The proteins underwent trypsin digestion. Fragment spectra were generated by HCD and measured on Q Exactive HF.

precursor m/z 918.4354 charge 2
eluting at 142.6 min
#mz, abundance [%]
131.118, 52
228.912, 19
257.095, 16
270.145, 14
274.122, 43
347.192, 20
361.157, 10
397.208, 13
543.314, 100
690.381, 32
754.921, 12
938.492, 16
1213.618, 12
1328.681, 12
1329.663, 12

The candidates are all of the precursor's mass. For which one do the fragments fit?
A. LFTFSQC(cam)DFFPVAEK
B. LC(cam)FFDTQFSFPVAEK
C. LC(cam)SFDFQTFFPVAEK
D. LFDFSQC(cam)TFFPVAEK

The peptide is LC(cam)SFDFQTFFPVAEK (C). The number of matched b and y ions is 3 for A, 4 for B, 7 for C and 4 for D.

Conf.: confident, 99%
What each peak is: 274.12 [b_2] | 347.19 [y_3] | 361.16 [b_3] | 397.21 [int PVAE] | 543.31 [y_5] | 690.38 [y_6] | 938.49 [y_8] | 1213.62 [y_10]